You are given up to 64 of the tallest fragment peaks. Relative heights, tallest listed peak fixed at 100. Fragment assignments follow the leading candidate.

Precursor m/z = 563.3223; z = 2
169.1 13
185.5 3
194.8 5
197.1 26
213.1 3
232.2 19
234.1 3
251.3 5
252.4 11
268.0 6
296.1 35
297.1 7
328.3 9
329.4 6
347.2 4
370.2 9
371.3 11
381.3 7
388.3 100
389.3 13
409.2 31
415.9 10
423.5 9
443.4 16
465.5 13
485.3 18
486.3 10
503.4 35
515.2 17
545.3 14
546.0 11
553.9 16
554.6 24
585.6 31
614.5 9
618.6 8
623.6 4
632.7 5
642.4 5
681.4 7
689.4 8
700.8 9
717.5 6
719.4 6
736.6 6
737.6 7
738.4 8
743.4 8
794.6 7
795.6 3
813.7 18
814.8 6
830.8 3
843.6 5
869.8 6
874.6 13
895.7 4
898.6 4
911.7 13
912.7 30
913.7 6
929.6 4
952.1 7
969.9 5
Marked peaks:
232.2 y2
388.3 y3
503.4 y4
717.5 y6
415.9 y7++
929.6 y8
465.5 y8++
197.1 b2
296.1 b3
409.2 b4
738.4 b7
370.2 y3-H2O
371.3 y3-NH3
485.3 y4-H2O
169.1 a2
381.3 a4
554.6 prec-H2O++
389.3 y3 13C
Interpretation: (+26)-AVVIVDDRGR (highly likely, 90%)
Modifications: an acetaldehyde adduct on the N-terminus
Monoisotopic mass: 1124.6302 Da
Bond coverage: 6 of 9
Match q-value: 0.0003
Stretches of unproven order: A1-V2, V5-D6, G9-R10

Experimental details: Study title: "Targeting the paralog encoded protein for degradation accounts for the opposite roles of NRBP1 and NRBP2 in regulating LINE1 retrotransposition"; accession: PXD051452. This sample is of Homo sapiens origin. Experimental condition: strain: MCF-7; material: cells; extract: immunoprecipitate, in-gel trypsin digest. The enzyme used for digestion was trypsin. Fragment m/z values are accurate only to about 0.5.